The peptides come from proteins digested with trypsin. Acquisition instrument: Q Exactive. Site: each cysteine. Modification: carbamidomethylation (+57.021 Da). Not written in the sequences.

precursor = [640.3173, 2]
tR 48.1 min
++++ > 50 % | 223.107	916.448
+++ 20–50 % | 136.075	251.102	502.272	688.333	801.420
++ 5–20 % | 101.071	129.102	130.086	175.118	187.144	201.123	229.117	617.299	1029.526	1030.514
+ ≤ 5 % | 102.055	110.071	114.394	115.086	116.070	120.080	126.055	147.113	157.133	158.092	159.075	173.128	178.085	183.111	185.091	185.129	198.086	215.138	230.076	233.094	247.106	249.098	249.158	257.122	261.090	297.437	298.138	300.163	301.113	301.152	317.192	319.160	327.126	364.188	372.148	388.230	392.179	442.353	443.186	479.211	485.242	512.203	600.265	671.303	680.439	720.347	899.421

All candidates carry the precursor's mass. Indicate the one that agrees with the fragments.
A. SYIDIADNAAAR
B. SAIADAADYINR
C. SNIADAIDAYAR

It's A: SYIDIADNAAAR. How many b and y ions match? 12 for A, 2 for B and 1 for C.

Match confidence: confident
Identified fragments: 223.11 [a(2)]; 916.45 [y(9)]; 688.33 [y(7)]; 251.10 [b(2)]; 502.27 [y(5)]; 801.42 [y(8)]; 136.08 [imm(Y)]; 1029.53 [y(10)]; 617.30 [y(6)]; 175.12 [y(1)]; 229.12 [int ID]; 201.12 [int ID-CO]; 301.11 [int ADN]; 600.27 [y(6)-NH3]; 158.09 [y(1)-NH3]; 185.13 [int IA]; 479.21 [b(4)]; 485.24 [y(5)-NH3]; 899.42 [y(9)-NH3]; 300.16 [y(3)-NH3]; 317.19 [y(3)]; 392.18 [int YID]; 372.15 [int ADNA]; 157.13 [int IA-CO]; 671.30 [y(7)-NH3]; 230.08 [int DN]; 364.19 [b(3)]; 233.09 [b(2)-H2O]; 388.23 [y(4)]; 257.12 [int NAA]